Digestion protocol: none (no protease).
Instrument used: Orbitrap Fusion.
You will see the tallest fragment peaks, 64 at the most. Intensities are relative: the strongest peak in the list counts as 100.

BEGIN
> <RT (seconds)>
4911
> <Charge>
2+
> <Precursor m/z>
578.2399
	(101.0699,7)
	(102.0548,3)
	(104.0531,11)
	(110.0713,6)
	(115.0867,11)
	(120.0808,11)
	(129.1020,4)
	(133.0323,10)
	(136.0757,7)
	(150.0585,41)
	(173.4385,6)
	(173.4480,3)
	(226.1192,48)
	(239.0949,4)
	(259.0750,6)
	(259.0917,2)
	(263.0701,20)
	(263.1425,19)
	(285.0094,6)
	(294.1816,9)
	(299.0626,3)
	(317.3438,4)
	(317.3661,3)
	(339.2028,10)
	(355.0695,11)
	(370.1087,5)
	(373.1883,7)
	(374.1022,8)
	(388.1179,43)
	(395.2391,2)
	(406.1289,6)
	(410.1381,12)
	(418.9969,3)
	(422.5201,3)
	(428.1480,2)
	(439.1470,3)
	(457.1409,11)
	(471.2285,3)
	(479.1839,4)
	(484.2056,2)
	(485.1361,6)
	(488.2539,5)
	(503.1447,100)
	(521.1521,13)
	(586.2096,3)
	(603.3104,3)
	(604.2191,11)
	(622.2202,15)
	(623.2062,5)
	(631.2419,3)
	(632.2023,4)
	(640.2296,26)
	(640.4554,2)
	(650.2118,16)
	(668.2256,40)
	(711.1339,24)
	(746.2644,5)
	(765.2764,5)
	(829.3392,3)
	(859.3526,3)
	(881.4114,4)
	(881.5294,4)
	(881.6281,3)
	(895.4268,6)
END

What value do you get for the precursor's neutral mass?
Mass (neutral) 1154.465 Da, computed as (m/z − 1.00728) × 2.

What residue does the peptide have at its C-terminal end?
M = methionine.

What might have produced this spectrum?
1. EEM[+15.9949]DFPQLM	0.99

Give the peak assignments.
ion	m/z
b4-H2O	503.14
int. PQ	226.12
b3-H2O	388.12
y1	150.06
b5	668.23
a5	640.23
int. M[+15.9949]D	263.07
y2	263.14
b5-H2O	650.21
b4	521.15
int. M[+15.9949]DF	410.14
imm F	120.08
imm M	104.05
int. PQL	339.20
imm Q	101.07
y3-H2O	373.19
b3	406.13
y4	488.25
b6	765.28
y4-NH3	471.23
b7-CH4SO	829.34
a1	102.05
b2	259.09

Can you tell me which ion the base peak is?
m/z 503.1447 = b4-H2O; the first 4 residues (EEMD), charge 1+ after loss of water.

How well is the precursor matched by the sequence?
The theoretical m/z is 578.2385, which gives an error of +2.5 ppm.